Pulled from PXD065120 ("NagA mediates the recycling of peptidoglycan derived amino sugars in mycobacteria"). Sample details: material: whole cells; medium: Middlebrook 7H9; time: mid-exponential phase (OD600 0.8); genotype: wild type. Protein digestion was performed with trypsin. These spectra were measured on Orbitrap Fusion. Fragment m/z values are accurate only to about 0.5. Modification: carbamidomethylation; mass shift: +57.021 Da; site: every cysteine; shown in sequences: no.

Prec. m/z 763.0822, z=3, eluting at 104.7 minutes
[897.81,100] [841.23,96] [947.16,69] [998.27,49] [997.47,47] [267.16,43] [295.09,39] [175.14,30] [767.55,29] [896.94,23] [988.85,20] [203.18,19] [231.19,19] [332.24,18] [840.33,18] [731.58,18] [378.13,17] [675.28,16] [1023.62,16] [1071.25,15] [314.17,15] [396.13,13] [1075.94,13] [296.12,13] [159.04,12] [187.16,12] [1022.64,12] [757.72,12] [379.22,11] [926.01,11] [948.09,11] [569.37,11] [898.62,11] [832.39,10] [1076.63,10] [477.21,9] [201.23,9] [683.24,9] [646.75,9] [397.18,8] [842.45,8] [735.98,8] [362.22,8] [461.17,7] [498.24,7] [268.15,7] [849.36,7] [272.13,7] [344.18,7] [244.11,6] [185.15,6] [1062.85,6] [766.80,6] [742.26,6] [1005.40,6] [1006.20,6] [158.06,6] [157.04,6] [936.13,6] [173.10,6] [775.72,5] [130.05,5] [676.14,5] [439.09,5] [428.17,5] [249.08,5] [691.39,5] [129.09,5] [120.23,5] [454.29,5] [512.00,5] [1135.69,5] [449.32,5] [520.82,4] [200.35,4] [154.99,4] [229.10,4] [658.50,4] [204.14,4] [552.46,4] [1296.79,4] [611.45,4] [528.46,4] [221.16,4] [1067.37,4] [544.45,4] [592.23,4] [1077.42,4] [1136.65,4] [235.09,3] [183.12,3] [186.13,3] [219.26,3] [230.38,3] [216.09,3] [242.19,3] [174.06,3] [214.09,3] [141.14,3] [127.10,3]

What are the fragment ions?
y1 +R (175.14); y3 +HW (498.24); y4 +A (569.37); y8 (1022.64); y9 +L (1135.69); y10++ +R (646.75); y11++ +G (675.28); y12++ +L (731.58); y14++ +FA (840.33); y15++ +L (896.94); y17++ +TV (997.47); b2 +M(ox)F (295.09); b3 +T (396.13); y1-H2O (157.04); y1-NH3 (158.06); y2-NH3 (344.18); b4-H2O (477.21); a2 (267.16); b3-H2O or b6++ (378.13); imm W (159.04); y9 iso1 (1136.65)

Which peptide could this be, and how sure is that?
M(ox)FTVLFALGRLPGWIAHWR
Est. probability: 0.99

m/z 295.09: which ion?
Ion: b2. m/z: 295.09. Corresponds to the first 2 residues (MF), charge 1+.

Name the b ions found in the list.
b2 and b3.